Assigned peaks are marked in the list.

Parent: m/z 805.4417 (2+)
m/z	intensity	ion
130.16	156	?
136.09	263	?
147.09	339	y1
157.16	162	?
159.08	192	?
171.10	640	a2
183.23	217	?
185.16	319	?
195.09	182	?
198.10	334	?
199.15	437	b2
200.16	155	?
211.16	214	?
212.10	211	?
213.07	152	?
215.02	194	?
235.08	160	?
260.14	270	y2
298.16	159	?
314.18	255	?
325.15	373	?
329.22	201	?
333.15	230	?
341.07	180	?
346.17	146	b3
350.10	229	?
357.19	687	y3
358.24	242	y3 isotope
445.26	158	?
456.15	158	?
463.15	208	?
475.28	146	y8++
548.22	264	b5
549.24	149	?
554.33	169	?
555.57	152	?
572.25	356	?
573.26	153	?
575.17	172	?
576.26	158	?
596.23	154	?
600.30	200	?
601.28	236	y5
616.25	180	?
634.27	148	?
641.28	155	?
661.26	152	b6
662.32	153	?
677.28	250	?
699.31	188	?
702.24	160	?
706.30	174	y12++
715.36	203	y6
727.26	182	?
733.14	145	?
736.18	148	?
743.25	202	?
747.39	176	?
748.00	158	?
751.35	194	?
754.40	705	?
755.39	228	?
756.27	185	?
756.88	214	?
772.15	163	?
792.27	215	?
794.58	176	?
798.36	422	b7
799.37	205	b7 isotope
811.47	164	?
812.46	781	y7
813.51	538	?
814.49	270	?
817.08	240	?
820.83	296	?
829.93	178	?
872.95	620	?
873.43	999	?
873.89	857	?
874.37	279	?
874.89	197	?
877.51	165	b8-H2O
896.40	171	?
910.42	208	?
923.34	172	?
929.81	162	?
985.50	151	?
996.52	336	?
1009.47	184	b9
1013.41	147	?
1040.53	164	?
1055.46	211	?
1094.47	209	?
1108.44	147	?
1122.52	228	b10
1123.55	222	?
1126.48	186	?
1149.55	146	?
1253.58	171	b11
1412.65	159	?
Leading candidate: VVFSDLHPNIMPLK (99%)
Theoretical neutral mass: 1608.8698 Da | Matched intensity: 25% | Source protein: Methyltransferase small domain-containing protein (Tery_4387, Q10WJ8) | Protein's organism: Trichodesmium erythraeum | Residues whose order the peaks leave open: S4-D5

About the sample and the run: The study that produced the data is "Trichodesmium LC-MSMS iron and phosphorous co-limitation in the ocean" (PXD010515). Taxonomy: Trichodesmium erythraeum IMS101. Sample conditions: strain: IMS101. Proteolytic enzyme: trypsin. Acquired on Orbitrap Fusion. Fragment m/z values are accurate only to about 0.5.